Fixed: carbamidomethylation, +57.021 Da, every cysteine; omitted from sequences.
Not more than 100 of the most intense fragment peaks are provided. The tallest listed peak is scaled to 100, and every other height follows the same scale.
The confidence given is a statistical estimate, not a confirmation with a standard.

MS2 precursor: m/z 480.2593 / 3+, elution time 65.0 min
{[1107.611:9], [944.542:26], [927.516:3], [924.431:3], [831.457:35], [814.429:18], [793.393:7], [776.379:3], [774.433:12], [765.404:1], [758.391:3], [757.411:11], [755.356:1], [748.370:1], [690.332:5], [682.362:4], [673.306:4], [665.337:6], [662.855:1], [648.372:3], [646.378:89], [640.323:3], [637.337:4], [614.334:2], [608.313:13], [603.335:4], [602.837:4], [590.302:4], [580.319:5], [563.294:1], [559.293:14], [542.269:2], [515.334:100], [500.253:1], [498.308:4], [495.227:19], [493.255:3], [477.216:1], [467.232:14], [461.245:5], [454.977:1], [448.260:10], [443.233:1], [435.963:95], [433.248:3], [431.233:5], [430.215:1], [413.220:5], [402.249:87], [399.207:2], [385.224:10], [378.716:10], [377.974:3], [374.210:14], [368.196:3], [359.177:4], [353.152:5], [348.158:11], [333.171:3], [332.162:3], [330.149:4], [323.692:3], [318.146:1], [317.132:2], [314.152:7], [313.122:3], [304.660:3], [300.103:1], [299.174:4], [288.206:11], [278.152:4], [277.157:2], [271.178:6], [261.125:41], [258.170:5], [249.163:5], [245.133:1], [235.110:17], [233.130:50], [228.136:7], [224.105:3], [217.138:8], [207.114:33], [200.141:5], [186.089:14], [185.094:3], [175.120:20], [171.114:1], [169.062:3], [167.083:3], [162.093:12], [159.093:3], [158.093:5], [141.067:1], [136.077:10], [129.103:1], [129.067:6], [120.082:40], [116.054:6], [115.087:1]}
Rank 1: FSPYLGQMINLR (firm)
Elemental formula: C66H103N17O17S
Matched intensity: 79%
Protein: Melanoma antigen preferentially expressed in tumors (PRAME, P78395)
Position in protein: 252-263
Precursor neutral mass: 1437.756 Da
Residues whose order the peaks leave open: none
Peak annotations: 515.334 (y4) | 646.378 (y5) | 402.249 (y3) | 233.130 (internal-PY-CO) | 261.125 (internal-PY) | 120.082 (Imm-F) | 831.457 (y7) | 207.114 (a2) | 944.542 (y8) | 175.120 (y1) | 495.227 (b4) | 814.429 (y7-NH3) | 235.110 (b2) | 374.210 (internal-PYL) | 186.089 (internal-GQ) | 467.232 (a4) | 559.293 (internal-PYLGQ) | 608.313 (b5) | 774.433 (y6) | 757.411 (y6-NH3) | 348.158 (internal-SPY) | 288.206 (y2) | 136.077 (Imm-Y) | 385.224 (y3-NH3) | 1107.611 (y9) | 217.138 (internal-MI-CO) | 793.393 (b7) | 314.152 (b3-H2O) | 228.136 (internal-IN) | 665.337 (b6) | 271.178 (y2-NH3) | 258.170 (y4 2+) | 461.245 (internal-SPYL) | 580.319 (a5) | 690.332 (internal-PYLGQM) | 249.163 (internal-YL-CO) | 158.093 (y1-NH3) | 431.233 (y11 3+) | 200.141 (internal-IN-CO) | 590.302 (b5-H2O) | 299.174 (internal-LGQ) | 637.337 (a6) | 603.335 (y10 2+ iso1) | 330.149 (internal-SPY-H2O) | 602.837 (y10 2+) | 359.177 (internal-MIN) | 498.308 (y4-NH3) | 185.094 (internal-SP) | 332.162 (b3) | 927.516 (y8-NH3) | 167.083 (internal-SP-H2O) | 323.692 (y5 2+) | 924.431 (b8) | 277.157 (internal-YL) | 317.132 (internal-GQM) | 171.114 (internal-LG) | 477.216 (b4-H2O) | 765.404 (a7) | 430.215 (internal-LGQM) | 245.133 (internal-MI)

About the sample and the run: The sample originates from Homo sapiens. The sample was digested using trypsin. Note that fragmentation was by HCD.